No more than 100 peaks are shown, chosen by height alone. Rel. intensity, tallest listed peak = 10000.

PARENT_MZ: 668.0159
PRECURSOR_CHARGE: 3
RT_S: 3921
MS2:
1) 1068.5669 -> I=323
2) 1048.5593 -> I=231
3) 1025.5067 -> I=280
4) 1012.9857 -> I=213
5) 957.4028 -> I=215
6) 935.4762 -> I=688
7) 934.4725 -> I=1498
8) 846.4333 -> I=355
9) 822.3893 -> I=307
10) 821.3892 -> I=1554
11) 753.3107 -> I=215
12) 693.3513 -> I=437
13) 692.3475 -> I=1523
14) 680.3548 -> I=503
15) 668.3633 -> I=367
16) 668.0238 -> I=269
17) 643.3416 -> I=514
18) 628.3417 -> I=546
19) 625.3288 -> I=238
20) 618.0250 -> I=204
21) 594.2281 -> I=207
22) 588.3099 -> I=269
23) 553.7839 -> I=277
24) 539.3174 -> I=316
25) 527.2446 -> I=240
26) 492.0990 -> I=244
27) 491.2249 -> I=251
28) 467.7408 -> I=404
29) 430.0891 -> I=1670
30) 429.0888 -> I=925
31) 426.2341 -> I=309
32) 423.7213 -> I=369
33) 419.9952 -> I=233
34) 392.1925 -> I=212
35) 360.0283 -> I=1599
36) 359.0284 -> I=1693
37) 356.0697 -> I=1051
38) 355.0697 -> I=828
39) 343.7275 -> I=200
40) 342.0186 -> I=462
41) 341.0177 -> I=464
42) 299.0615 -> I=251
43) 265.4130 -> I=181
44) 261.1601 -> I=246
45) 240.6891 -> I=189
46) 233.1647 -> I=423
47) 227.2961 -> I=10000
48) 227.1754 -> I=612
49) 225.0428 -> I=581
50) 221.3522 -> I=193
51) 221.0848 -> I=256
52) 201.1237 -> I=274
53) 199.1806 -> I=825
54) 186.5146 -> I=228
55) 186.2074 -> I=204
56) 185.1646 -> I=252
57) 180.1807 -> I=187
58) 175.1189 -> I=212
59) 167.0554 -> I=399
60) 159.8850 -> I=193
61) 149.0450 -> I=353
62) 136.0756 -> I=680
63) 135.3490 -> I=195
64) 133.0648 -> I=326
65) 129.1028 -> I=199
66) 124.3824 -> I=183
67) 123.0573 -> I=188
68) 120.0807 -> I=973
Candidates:
#1 STGLNAVPSQILEGQW[Trp->Kynurenin]AAR - doubtful, 35%
Neutral mass: 2001.026 Da
Labelled peaks: y1 175.12 | y6 692.35 | y7 821.39 | y8 934.47 | y8++ 467.74 | y10++ 588.31 | y12++ 680.35 | b7 643.34 | b11 1068.57 | b6-NH3 527.24 | b7-H2O 625.33 | y6 isotope 693.35 | y7 isotope 822.39 | y8 isotope 935.48

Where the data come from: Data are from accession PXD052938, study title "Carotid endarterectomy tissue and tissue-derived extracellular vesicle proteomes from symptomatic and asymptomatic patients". Taxonomy: Homo sapiens. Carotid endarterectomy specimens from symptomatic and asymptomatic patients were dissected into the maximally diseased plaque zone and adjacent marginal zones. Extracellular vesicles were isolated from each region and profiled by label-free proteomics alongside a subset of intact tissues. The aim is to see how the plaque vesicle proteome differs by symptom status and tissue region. The peptides come from proteins digested with trypsin. The spectra come from Orbitrap Exploris 480, and fragmentation was by HCD.